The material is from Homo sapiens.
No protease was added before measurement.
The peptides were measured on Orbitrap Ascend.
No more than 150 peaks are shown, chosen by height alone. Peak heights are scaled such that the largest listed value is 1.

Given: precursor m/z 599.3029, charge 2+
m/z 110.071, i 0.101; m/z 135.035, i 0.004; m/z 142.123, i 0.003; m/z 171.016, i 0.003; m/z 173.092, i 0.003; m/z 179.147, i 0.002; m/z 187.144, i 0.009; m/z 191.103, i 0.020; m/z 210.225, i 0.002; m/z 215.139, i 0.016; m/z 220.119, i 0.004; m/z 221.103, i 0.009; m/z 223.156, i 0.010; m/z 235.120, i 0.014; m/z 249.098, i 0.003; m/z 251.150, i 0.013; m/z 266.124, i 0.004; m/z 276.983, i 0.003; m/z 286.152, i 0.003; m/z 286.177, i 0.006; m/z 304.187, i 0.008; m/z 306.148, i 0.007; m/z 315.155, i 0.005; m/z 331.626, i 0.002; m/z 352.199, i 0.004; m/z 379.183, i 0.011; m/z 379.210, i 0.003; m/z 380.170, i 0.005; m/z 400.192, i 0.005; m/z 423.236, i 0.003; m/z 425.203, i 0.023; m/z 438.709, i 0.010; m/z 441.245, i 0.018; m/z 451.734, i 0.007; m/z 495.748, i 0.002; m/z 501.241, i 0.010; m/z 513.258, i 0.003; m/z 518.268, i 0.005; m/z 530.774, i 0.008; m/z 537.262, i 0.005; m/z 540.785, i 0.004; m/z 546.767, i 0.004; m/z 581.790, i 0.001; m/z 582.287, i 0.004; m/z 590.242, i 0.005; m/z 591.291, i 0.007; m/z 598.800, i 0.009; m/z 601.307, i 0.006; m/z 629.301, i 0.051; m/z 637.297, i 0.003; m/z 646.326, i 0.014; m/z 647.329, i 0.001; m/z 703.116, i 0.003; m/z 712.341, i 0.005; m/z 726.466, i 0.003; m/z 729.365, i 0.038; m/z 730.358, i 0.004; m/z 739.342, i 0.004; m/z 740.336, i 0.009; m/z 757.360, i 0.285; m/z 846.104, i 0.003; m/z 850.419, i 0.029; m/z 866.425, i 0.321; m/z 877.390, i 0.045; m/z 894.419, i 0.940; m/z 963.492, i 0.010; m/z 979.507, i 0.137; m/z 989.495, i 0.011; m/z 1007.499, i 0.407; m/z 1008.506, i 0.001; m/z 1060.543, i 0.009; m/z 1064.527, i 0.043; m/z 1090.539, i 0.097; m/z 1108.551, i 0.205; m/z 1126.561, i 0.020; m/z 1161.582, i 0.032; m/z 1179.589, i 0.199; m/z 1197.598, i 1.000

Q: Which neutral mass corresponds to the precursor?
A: Evaluating 2 × (m/z − 1.00728) gives 1196.591 Da.

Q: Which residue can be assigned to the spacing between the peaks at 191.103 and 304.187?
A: Spacing 113.084 -> leucine or isoleucine (L/I), residue mass 113.084.

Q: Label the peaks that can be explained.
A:
mz,ion
110.071,immonium H
173.092,y_2-H2O
187.144,internal IT-CO
191.103,y_2
215.139,internal IT
223.156,internal HI-CO
251.150,internal HI
266.124,internal QH
286.152,b_2
286.177,y_3-H2O
304.187,y_3
306.148,b_5-H2O++
315.155,b_5++
352.199,internal HIT
379.183,b_6++
379.210,internal QHI
400.192,b_3
423.236,y_4-H2O
438.709,b_7-H2O++
441.245,y_4
501.241,b_4
601.307,a_5
629.301,b_5
729.365,a_6
739.342,b_6-H2O
740.336,b_6-NH3
757.360,b_6
866.425,a_7
877.390,b_7-NH3
894.419,b_7
979.507,a_8
989.495,b_8-H2O
1007.499,b_8
1008.506,b_8 iso1
1090.539,b_9-H2O
1108.551,b_9
1197.598,precursor

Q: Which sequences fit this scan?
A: RENTQQHITA
Match probability: 99%

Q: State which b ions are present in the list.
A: b2, b3, b4, b5, b6, b7, b8 and b9.

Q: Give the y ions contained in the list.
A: y2, y3 and y4.

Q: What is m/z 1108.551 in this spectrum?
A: m/z 1108.551 is due to b_9, that is, the first 9 residues (RENTQQHIT), charge 1+.